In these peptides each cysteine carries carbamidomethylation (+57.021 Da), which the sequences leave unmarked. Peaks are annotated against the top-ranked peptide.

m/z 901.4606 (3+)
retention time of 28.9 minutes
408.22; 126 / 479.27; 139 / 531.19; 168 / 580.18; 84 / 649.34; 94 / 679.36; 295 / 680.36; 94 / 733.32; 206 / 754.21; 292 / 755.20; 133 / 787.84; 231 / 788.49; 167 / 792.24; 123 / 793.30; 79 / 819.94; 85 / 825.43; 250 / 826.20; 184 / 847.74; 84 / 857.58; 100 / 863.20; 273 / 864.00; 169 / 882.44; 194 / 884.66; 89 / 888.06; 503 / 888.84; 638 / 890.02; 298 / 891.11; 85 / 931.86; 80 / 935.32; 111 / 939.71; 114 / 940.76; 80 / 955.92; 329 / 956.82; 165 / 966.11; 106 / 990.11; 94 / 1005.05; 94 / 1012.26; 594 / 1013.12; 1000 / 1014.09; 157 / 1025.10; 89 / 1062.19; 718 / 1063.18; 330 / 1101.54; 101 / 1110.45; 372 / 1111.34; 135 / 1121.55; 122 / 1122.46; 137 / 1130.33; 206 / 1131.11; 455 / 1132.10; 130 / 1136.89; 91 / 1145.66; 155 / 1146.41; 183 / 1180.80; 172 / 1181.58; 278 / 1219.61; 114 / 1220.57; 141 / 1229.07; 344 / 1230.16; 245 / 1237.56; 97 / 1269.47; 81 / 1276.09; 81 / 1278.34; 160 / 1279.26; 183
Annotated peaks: 531.19 (y4), 733.32 (y6), 935.32 (y8), 1121.55 (y10), 1220.57 (y11), 955.92 (y17++), 1012.26 (y18++), 1062.19 (y19++), 754.21 (y20+++), 1181.58 (y21++), 1237.56 (y22++), 580.18 (b5), 679.36 (b6), 884.66 (b16++), 1229.07 (b22++), 680.36 (b6 isotope)
Proposed sequence: DILTHVLDTAQQFVSVSDSDREVK
Confidence in the match: 99%
Lower-ranked matches: none
PTMs: none
Chemical formula: C116H188N32O42
Calculated mass: 2701.3559 Da
Mass error: +1.5 ppm
Bond coverage: 12 of 23
Observed mass: 2701.360 Da

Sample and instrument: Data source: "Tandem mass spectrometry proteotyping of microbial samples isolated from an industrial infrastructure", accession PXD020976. The proteins underwent trypsin digestion. MS instrument: LTQ Orbitrap. Fragment masses are of low resolution, good to about 0.5 m/z.